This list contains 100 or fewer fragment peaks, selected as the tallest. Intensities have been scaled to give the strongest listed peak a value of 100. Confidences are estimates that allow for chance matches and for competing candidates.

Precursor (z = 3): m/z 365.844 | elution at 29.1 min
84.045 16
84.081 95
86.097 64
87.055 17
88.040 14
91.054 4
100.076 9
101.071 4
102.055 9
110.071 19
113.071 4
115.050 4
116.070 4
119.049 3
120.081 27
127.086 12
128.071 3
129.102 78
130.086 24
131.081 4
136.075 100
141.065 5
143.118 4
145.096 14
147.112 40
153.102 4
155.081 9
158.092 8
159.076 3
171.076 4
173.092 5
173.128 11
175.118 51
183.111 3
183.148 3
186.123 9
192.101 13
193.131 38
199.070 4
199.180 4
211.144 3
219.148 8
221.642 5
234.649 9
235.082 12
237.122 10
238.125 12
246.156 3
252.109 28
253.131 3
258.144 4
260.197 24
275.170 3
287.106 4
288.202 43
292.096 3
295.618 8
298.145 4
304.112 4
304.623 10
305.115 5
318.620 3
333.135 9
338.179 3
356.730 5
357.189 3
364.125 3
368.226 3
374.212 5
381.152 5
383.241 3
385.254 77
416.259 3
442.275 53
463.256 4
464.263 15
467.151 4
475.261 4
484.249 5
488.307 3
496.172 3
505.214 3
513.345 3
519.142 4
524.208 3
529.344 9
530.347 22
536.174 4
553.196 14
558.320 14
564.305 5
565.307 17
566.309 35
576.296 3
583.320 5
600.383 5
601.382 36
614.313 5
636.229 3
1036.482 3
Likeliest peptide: NHEDGTGPLR
Estimated confidence: near certain, 99%
Mods: none
Bond coverage: 8 of 9
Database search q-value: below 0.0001
Protein: Chitin synthase 2 (CHS2, P14180)
Position in protein: 528-537
Observed mass: 1094.510 Da
Residues whose order the peaks leave open: N1-H2
Assigned peaks: 175.118: y_1 | 288.202: y_2 | 385.254: y_3 | 193.131: y_3++ | 442.275: y_4 | 221.642: y_4++ | 252.109: b_2 | 381.152: b_3 | 496.172: b_4 | 553.196: b_5 | 158.092: y_1-NH3 | 368.226: y_3-NH3 | 583.320: y_6-NH3 | 235.082: b_2-NH3 | 364.125: b_3-NH3 | 536.174: b_5-NH3 | 636.229: b_6-H2O | 318.620: b_6-H2O++ | 87.055: a_1 | 84.045: imm. E-H2O | 86.097: imm. L/I | 88.040: imm. D | 102.055: imm. E | 110.071: imm. H

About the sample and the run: The sample was taken from Saccharomyces cerevisiae. Sample details: material: whole cell lysate, affinity pulldown eluate; medium: YPD; time: mid-exponential phase. Protease used: trypsin. Instrument | Q Exactive.